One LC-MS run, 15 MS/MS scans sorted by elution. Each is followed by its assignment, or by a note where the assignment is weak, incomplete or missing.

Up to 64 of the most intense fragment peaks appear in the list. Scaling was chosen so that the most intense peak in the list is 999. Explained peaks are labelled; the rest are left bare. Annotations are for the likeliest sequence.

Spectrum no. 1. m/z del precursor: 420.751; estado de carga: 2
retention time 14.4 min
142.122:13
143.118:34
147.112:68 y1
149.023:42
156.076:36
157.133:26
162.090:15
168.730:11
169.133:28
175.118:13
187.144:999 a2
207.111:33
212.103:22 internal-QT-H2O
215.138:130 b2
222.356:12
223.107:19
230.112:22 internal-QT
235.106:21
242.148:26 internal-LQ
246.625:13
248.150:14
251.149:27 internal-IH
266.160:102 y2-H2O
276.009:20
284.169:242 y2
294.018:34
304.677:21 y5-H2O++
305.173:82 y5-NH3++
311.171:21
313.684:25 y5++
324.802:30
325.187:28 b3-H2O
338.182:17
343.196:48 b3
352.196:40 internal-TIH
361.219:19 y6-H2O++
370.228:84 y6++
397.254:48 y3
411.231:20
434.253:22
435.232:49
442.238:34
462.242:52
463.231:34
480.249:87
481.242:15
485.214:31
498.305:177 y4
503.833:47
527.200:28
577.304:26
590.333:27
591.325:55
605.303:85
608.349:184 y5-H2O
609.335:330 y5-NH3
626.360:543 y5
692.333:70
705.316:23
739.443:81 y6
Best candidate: TLQTIHK - high
Bond coverage: 6 of 6

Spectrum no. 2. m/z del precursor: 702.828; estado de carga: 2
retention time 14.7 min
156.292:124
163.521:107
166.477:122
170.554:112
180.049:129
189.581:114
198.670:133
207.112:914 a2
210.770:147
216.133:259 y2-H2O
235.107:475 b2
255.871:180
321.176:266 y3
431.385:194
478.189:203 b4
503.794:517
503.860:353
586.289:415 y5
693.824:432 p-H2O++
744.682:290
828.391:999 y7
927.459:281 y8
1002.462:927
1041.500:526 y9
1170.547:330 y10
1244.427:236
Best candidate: SFENVNQQHSSK - high
Bond coverage: 6 of 11

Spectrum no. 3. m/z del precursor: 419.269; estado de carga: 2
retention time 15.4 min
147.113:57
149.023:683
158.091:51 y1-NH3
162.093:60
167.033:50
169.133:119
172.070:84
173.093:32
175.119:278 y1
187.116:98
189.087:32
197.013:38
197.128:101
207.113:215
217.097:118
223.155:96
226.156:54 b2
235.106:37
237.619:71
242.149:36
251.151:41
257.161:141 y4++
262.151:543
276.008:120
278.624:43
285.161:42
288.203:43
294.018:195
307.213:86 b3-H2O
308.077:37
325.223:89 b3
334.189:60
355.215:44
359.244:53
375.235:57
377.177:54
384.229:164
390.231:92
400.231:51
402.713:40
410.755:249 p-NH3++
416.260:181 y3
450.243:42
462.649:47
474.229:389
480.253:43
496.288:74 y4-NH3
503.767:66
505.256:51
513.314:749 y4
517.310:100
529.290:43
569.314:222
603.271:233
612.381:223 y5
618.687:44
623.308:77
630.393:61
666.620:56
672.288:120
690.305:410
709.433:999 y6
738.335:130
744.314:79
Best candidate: KPVPLQR - fairly high
Bond coverage: 5 of 6

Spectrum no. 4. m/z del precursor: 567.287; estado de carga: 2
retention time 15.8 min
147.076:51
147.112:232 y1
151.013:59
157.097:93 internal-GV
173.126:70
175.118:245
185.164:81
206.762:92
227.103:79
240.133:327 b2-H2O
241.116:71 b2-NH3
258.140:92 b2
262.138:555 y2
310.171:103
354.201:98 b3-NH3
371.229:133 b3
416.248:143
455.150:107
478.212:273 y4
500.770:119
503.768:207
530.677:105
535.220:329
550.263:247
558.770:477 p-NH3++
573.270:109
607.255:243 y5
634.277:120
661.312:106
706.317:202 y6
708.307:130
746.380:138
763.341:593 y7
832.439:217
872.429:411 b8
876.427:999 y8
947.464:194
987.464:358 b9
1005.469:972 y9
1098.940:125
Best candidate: KELGVETDDK - high
Bond coverage: 8 of 9

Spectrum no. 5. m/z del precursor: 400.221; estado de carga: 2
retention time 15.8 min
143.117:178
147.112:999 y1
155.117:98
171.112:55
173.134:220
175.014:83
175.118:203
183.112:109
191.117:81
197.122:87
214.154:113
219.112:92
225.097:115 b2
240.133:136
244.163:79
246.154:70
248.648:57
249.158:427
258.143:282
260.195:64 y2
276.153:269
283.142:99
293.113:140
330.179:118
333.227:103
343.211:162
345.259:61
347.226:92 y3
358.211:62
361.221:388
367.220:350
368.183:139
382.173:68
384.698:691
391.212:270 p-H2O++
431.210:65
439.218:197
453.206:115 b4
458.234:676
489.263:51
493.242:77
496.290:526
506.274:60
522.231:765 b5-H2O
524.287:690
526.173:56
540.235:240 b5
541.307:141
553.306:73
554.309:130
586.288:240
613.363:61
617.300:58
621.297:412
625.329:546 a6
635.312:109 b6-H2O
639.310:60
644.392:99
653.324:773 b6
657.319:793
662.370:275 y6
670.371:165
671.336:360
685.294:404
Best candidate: HSLDSIK - low; HSLDSLK - low

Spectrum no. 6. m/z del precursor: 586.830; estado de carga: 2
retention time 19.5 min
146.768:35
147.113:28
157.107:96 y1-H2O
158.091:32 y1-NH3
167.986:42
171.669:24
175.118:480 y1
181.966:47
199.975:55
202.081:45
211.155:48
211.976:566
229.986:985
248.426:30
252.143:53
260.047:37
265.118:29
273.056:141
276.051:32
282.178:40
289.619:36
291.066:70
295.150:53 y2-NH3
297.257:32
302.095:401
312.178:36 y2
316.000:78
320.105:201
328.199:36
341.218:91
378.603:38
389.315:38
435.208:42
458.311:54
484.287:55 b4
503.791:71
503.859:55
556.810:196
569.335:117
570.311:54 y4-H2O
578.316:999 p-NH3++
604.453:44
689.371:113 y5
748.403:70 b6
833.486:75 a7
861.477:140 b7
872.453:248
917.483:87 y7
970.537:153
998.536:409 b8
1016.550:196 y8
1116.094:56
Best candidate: RVVETYIHR - high
Bond coverage: 6 of 8

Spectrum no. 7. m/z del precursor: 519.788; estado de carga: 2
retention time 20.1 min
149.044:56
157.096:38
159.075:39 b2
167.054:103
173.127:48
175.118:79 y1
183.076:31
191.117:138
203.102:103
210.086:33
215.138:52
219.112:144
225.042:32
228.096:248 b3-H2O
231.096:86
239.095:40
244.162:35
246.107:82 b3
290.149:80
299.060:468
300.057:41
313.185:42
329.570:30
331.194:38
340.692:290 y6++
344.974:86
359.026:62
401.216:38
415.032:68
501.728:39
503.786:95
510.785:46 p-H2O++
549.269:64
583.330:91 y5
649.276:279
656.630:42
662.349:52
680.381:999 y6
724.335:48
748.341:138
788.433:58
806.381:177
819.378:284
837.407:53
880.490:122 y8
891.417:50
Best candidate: ASSLPSHALR - high
Bond coverage: 5 of 9

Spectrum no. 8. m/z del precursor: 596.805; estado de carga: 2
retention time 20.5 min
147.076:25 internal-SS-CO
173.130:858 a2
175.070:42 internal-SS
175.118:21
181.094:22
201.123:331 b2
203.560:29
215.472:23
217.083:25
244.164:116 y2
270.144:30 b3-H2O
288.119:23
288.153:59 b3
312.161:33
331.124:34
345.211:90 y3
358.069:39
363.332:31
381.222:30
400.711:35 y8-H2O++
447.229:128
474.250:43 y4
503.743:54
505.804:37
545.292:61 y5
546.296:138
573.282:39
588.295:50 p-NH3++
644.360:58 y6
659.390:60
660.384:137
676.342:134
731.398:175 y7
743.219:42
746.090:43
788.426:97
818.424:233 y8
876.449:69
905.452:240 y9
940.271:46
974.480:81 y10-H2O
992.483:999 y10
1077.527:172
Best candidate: SLSSSSVAETPK - high
Bond coverage: 9 of 11

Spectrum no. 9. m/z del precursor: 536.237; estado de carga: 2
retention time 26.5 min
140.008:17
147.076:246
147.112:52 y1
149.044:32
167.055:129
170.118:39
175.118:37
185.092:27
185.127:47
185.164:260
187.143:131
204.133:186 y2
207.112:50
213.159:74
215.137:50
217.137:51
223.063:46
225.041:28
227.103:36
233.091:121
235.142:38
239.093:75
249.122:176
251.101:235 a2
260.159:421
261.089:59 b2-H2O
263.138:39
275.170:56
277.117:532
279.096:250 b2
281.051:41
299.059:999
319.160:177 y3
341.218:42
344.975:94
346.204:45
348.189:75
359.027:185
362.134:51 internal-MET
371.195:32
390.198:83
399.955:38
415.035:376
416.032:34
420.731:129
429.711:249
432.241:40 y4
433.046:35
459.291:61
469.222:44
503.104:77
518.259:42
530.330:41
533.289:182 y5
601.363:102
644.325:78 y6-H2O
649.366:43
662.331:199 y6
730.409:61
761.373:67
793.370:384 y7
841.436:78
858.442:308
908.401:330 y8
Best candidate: YDMETIDGK - high
Bond coverage: 8 of 8

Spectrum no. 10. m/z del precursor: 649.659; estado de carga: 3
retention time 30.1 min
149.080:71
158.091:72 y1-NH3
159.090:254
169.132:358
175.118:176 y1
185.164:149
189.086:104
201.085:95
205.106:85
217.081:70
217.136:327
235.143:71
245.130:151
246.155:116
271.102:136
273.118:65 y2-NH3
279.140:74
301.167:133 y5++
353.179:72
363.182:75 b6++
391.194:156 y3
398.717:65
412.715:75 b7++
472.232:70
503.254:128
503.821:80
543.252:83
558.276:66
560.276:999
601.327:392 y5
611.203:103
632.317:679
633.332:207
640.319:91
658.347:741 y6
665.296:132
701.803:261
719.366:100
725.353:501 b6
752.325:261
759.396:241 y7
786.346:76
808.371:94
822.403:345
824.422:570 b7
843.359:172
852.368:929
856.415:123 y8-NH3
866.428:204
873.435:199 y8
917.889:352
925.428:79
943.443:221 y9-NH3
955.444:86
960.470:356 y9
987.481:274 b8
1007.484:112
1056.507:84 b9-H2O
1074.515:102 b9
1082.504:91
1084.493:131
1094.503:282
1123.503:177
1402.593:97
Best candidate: LNREPDVYSNTGPITDR - high
Bond coverage: 9 of 16

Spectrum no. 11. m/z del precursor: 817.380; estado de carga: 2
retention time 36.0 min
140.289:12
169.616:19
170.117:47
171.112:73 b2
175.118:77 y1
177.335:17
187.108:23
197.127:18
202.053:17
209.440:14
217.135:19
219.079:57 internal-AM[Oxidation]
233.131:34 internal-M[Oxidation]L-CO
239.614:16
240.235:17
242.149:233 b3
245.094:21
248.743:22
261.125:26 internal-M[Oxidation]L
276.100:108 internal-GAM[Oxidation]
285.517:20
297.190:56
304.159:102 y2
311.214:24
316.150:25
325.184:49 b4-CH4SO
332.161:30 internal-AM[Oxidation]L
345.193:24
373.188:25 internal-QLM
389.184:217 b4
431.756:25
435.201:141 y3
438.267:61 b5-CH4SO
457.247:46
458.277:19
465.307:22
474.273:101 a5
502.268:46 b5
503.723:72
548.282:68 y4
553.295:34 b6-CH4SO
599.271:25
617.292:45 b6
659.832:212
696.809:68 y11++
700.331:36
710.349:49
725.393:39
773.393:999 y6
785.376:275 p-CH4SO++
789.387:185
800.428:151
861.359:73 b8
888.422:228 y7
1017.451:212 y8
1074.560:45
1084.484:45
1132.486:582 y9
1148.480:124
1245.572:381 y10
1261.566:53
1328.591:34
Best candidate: LGAM[Oxidation]LDEDPQLMER - high
Bond coverage: 11 of 13

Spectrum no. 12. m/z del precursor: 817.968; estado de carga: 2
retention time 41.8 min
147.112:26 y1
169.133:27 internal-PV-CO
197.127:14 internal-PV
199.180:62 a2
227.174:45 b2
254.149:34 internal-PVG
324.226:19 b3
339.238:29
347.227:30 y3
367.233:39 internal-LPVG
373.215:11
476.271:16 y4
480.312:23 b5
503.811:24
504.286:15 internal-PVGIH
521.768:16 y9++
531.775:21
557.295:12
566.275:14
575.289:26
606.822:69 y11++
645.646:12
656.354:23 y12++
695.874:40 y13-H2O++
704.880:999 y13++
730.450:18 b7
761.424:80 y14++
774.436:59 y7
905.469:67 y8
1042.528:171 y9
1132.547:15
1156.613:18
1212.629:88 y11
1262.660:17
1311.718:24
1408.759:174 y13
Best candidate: ILPVGIHMGQIESIK - high
Bond coverage: 11 of 14

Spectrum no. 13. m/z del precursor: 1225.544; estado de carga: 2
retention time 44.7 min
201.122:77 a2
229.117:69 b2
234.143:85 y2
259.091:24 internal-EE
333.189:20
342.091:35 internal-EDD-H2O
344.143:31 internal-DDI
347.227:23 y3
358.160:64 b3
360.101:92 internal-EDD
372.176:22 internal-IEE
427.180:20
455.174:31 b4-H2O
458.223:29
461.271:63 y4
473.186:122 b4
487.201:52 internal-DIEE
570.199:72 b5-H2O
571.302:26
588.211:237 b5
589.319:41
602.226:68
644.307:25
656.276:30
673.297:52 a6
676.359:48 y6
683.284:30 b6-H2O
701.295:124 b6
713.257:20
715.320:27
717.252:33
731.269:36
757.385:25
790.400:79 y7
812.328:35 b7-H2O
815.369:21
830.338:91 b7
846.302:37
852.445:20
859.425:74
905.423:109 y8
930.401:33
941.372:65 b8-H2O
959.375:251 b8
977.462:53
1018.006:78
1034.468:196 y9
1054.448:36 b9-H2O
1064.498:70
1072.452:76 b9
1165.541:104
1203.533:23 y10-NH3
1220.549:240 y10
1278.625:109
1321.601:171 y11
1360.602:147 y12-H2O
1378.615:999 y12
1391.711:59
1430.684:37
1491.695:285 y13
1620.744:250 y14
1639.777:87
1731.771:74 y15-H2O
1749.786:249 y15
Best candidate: DIEDDIEEIGTWEDNSQNISK - high
Bond coverage: 17 of 20

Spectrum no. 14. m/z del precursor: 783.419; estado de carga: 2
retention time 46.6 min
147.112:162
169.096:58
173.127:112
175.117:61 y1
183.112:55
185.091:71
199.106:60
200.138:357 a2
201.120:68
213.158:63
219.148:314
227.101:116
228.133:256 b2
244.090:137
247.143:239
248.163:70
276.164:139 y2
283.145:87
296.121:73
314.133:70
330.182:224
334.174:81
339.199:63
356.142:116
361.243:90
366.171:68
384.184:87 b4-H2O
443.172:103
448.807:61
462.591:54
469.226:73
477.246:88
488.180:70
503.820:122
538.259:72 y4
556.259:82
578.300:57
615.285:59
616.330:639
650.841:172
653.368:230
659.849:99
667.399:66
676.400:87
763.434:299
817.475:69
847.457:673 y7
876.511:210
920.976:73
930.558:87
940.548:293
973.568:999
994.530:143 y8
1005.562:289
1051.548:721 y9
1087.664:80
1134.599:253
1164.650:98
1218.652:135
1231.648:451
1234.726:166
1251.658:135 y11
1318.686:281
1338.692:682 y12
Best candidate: NISSLGFPLVFDTR - high
Bond coverage: 8 of 13
Looks chimeric with: VFSPEEISAMILTK/2 at m/z 782.92, with y1 (147.112), b2 (247.143), b3 (334.174), y3 (361.243), y6 (676.400), y7 (763.434), y8 (876.511), y9 (1005.562), y10 (1134.599), y11 (1231.648), y12 (1318.686)

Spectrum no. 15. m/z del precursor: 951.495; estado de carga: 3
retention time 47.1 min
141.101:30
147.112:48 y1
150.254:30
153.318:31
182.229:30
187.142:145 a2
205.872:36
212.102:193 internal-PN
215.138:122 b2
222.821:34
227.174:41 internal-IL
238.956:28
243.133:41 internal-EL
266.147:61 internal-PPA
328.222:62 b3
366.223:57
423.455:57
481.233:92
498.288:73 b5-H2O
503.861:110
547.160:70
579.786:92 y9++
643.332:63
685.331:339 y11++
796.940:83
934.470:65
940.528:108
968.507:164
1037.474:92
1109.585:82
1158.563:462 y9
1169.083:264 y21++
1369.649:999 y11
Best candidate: TILSTPPASQLFGGIPNPEEEVELWK - low

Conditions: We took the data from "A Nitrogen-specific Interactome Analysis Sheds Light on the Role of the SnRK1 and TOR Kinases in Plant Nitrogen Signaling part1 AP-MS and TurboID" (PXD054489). The sample under study is from Arabidopsis thaliana. Experimental condition: strain: PSB-D cell culture; material: cell suspension culture cells. The digest was prepared with trypsin. What were the spectra measured on? Q Exactive.